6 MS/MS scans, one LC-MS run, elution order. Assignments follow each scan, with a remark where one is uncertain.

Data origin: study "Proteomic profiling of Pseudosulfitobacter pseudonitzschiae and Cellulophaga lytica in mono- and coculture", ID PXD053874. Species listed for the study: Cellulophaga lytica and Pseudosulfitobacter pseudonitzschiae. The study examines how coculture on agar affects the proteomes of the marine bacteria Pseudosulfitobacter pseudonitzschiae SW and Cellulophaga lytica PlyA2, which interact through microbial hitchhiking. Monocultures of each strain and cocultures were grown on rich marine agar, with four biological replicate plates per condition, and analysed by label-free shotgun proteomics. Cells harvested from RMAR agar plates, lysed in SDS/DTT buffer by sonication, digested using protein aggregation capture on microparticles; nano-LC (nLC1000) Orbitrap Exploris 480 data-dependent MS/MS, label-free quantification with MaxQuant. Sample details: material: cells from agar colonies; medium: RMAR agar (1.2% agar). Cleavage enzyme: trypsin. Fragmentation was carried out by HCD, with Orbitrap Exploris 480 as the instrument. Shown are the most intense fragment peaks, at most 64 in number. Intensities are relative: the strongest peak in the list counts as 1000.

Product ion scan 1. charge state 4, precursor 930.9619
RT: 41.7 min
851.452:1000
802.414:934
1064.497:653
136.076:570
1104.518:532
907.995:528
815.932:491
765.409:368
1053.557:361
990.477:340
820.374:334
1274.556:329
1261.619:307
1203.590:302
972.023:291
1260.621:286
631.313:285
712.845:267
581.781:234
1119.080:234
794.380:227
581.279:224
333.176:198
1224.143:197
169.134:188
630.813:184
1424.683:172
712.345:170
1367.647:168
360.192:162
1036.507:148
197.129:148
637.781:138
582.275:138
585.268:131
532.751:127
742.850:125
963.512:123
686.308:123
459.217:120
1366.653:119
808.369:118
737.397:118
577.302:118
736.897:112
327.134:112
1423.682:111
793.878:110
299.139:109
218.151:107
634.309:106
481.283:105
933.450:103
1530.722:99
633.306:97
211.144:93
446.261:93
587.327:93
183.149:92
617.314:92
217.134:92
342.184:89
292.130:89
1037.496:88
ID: IDQNNYHNFQPLMYQIATGGLEPDSIAYPVRR (confidence 90%)
Peak annotations: y16(2+) at 851.452, immonium Y at 136.076, y17(2+) at 907.995, y15(2+) at 815.932, y14(2+) at 765.409, y19(2+) at 1053.557, b10 at 1274.556, y18(2+) at 972.023, y20(2+) at 1119.080, y22(2+) at 1224.143, int(YPV) at 360.192, b10(2+) at 637.781, b5 at 585.268, b12(2+) at 742.850, y18-NH3(2+) at 963.512, b11(2+) at 686.308, b13(2+) at 808.369, y13(2+) M+1 at 737.397, y13(2+) at 736.897, y8(2+) at 481.283, int(PLMYQ) at 633.306, y10(2+) at 587.327, int(PLM) at 342.184

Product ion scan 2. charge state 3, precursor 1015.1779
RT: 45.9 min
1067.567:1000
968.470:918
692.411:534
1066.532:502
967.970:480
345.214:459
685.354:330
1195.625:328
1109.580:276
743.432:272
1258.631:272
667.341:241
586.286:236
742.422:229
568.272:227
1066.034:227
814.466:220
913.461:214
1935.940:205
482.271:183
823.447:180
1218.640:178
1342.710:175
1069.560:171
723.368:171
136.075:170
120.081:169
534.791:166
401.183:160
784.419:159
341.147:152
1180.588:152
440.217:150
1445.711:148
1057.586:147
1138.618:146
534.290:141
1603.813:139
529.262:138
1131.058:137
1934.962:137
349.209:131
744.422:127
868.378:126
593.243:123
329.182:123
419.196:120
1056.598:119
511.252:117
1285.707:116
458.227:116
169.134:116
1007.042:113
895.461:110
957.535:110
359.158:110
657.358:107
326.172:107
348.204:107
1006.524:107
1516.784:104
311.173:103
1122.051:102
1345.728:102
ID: VAGTEAGVVEPVPSFSACFGAPFMPLHPTK (confidence 90%)
Peak annotations: y9 at 1067.567, y18(2+) M+1 at 968.470, y6 at 692.411, y20(2+) M+1 at 1066.532, y18(2+) at 967.970, y3 at 345.214, b8 at 685.354, y11 at 1195.625, b12 at 1109.580, b8-H2O at 667.341, b7 at 586.286, b7-H2O at 568.272, y20(2+) at 1066.034, b10 at 913.461, y4 at 482.271, y7 at 823.447, y12 at 1342.710, y13(2+) at 723.368, immonium F at 120.081, y9(2+) M+1 at 534.791, b9 at 784.419, b5-H2O at 440.217, y13 at 1445.711, y10 at 1138.618, y9(2+) at 534.290, b6 at 529.262, y18 at 1934.962, int(PSFSAC) at 593.243, b4 at 329.182, int(PSFS) at 419.196, b6-H2O at 511.252, b5 at 458.227, b10-H2O at 895.461, int(AGTE) at 359.158, a8 at 657.358, int(VEP) at 326.172, int(PLH) at 348.204, b4-H2O at 311.173, y21-NH3(2+) at 1122.051

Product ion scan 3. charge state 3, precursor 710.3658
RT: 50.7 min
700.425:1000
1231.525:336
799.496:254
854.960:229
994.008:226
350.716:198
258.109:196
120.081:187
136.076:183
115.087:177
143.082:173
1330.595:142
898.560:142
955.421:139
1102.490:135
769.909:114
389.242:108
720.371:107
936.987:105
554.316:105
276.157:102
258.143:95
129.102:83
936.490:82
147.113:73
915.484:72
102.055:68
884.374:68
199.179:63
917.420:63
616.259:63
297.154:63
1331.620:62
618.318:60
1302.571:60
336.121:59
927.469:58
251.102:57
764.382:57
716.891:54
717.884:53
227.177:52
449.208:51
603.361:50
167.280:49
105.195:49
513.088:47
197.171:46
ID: AADYGIVGDAFEVVPTLIEK and a sodium ion in place of a proton (+21.982 Da), position not fixed by the fragments (confidence 90%)
Peak annotations: y6 at 700.425, b12 at 1231.525, y7 at 799.496, y16(2+) at 854.960, y18(2+) at 994.008, y6(2+) at 350.716, b3 at 258.109, immonium F at 120.081, immonium Y at 136.076, a2 at 115.087, b2 at 143.082, b13 at 1330.595, y8 at 898.560, b10 at 955.421, b11 at 1102.490, y14(2+) at 769.909, y3 at 389.242, y13(2+) at 720.371, y17(2+) M+1 at 936.987, int(PTLIE) at 554.316, y2 at 276.157, y2-H2O at 258.143, y1-H2O at 129.102, y17(2+) at 936.490, y1 at 147.113, immonium E at 102.055, b9 at 884.374, int(LI-CO) at 199.179, int(DYG) at 336.121, int(LI) at 227.177

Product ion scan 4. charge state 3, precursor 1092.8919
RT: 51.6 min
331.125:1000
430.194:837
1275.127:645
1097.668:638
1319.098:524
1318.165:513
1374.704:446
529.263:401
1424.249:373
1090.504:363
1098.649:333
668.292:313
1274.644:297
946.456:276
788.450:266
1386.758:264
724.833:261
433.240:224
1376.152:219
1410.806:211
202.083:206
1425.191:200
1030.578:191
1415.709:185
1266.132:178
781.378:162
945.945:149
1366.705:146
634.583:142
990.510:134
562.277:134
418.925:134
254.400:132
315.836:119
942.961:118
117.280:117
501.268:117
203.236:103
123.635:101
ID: SNEVVISPLNEDLITLDSSDPVILIEGQTK with a potassium ion in place of a proton (+37.956 Da); the site is not settled (confidence 40%)
Peak annotations: b3 at 331.125, b4 at 430.194, y10 at 1097.668, y24(2+) at 1318.165, y25(2+) at 1374.704, b5 at 529.263, y26(2+) at 1424.249, y23(2+) at 1274.644, y7 at 788.450, y13 at 1386.758, y4 at 433.240, b2 at 202.083, y26-NH3(2+) at 1415.709, y23-NH3(2+) at 1266.132, y5 at 562.277, a5 at 501.268

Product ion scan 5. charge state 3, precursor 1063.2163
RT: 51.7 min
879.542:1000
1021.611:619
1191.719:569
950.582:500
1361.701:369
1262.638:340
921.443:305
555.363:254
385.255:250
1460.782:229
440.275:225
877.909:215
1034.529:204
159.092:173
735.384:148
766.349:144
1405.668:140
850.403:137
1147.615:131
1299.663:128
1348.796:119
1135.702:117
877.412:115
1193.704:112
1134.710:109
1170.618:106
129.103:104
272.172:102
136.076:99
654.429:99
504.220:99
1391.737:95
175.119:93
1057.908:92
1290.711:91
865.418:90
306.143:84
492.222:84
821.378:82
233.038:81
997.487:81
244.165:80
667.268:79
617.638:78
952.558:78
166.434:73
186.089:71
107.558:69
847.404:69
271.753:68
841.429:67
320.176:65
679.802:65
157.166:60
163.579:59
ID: KELLENMWETMYNASGVGLAAPQVGLPLR (confidence 90%)
Peak annotations: y8 at 879.542, y10 at 1021.611, y12 at 1191.719, y9 at 950.582, y5 at 555.363, y3 at 385.255, y8(2+) at 440.275, b14(2+) M+1 at 877.909, immonium W at 159.092, b11 at 1405.668, b14(2+) at 877.412, y11 at 1134.710, immonium Y at 136.076, y6 at 654.429, y1 at 175.119, int(NA) at 186.089, b7-NH3 at 841.429

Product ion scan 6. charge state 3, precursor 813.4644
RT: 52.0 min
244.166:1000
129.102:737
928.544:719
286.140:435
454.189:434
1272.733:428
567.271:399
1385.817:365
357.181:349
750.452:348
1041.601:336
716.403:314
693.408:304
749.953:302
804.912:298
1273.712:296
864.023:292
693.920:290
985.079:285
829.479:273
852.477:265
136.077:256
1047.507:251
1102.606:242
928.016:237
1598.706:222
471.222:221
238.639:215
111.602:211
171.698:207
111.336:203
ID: GDLANLENLILFNNLIKGEIPK (confidence 90%)
Peak annotations: y2 at 244.166, y1-H2O at 129.102, b3 at 286.140, b5-NH3 at 454.189, y11 at 1272.733, y12 at 1385.817, b4 at 357.181, y13(2+) M+1 at 750.452, y18(2+) at 1041.601, y12(2+) at 693.408, y13(2+) at 749.953, b5 at 471.222